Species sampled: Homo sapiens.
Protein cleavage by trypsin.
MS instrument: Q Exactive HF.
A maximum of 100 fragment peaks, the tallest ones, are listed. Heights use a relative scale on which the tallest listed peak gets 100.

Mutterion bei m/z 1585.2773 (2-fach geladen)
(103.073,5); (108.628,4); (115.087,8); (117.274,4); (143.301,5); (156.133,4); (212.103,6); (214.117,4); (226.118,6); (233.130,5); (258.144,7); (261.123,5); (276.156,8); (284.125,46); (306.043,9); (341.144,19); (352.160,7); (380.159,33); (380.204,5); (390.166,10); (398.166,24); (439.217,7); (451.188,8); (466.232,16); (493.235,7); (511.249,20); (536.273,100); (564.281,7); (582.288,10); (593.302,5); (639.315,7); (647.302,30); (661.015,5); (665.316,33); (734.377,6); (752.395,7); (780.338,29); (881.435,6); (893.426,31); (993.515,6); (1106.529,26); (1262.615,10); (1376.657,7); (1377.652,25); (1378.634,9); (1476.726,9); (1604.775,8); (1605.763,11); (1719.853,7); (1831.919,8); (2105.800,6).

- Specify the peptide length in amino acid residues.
  30 amino acid residues.

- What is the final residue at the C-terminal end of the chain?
  K, lysine.

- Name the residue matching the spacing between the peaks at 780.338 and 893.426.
  The gap amounts to 113.088; the matching residue is leucine or isoleucine (L/I) at residue mass 113.084.

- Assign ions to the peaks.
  [(536.273, "y4"), (284.125, "PAD internal"), (665.316, "y5"), (380.159, "b5-H2O"), (893.426, "y7"), (647.302, "y5-H2O"), (780.338, "y6"), (1106.529, "y9"), (398.166, "b5"), (511.249, "b6"), (341.144, "GPAD internal"), (390.166, "EPY internal"), (1262.615, "y11"), (582.288, "b7"), (276.156, "y2"), (1604.775, "y14"), (564.281, "b7-H2O"), (439.217, "y3"), (1376.657, "y12"), (639.315, "b8"), (493.235, "b6-H2O"), (752.395, "b9"), (258.144, "y2-H2O"), (881.435, "b10"), (226.118, "GPA internal"), (212.103, "b3"), (734.377, "b9-H2O"), (233.130, "PY-CO internal"), (261.123, "PY internal"), (214.117, "VN internal")]

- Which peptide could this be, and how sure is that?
  1. GGPADLAGLEDEDVIIEVNGVNVLDEPYEK, 99%

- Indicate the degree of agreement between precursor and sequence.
  From the calculated m/z, 1585.2748, an error of +1.6 ppm follows.

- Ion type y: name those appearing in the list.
  y2, y3, y4, y5, y6, y7, y9, y11, y12 and y14.

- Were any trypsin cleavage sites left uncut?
  The peptide contains none.

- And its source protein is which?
  Na(+)/H(+) exchange regulatory cofactor NHE-RF3 (PDZK1, Q5T2W1), residues 409 to 438 (not unique: other genes encoding it, 1).